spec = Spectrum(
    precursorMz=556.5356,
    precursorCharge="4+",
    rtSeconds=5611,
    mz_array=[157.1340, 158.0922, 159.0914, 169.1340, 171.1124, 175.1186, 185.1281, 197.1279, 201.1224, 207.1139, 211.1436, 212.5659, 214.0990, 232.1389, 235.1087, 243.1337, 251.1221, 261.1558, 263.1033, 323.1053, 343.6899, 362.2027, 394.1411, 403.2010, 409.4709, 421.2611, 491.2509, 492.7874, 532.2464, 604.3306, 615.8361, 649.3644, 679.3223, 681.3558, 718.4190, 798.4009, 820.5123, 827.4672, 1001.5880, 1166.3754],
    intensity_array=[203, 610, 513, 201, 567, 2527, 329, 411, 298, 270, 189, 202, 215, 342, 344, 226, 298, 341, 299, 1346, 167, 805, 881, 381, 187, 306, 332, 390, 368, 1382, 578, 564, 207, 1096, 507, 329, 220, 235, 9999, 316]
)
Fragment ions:
175.1186  y1
421.2611  y3
649.3644  y5
1001.5880  y8
615.8361  y10 2+
681.3558  y11 2+
798.4009  y13 2+
171.1124  b2
158.0922  y1-NH3
492.7874  y8-NH3 2+
157.1340  int. IA-CO
169.1340  int. PV-CO
185.1281  int. IA
197.1279  int. PV
207.1139  int. SF-CO
235.1087  int. SF
Possible identities:
1. GLIATGDSFMNDPVRVEFVR (confidence 90%)
Modifications: none
Molecular formula: C98H155N27O30S
Calculated monoisotopic mass: 2222.1154 Da
Backbone bonds with an ion: 8 of 19
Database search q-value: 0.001
Protein: 5'-methylthioadenosine/S-adenosylhomocysteine nucleosidase (mtnN, A0A0B6AI71)
Organism: Priestia megaterium
Precursor neutral mass: 2222.113 Da

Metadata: Material from Priestia megaterium NBRC 15308 = ATCC 14581 was analysed. The enzyme used for digestion was trypsin. The instrument was Q Exactive.